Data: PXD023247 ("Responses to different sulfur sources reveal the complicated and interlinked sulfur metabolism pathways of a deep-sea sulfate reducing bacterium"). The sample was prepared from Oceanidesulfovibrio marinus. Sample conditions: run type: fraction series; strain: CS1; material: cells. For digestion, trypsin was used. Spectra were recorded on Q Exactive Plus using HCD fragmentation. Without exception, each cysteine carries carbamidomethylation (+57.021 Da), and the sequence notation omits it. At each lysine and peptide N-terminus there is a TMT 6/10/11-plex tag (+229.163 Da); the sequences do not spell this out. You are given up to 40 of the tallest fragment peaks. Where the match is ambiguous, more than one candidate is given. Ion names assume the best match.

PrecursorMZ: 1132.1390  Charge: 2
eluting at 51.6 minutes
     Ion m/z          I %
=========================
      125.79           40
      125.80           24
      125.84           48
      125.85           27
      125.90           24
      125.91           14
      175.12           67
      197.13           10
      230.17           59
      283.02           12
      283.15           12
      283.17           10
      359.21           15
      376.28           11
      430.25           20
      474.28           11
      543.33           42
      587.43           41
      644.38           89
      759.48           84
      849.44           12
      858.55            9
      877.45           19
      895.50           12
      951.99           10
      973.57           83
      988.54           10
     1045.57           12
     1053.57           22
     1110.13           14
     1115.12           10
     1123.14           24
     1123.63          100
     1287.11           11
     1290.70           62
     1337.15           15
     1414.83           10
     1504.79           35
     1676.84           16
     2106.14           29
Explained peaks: 175.12 -> y1, 230.17 -> cleaved tag, 474.28 -> y3, 587.43 -> b1, 759.48 -> b3, 849.44 -> y6, 858.55 -> b4, 895.50 -> b12++, 973.57 -> b5, 988.54 -> b13++, 1123.63 -> prec-NH3++, 1290.70 -> y10, 1414.83 -> b9, 1504.79 -> y12, 1676.84 -> y14
Hits:
1. KGDVDTLNIFNNWIR | 0.99
PTMs: only the fixed ones
Error: +4.8 ppm
Explained intensity: 52%
Protein match: Amino acid ABC transporter substrate-binding protein (DQK91_17565, A0A6P1ZCS0)
Organism: Oceanidesulfovibrio marinus
Neutral mass: 2262.263 Da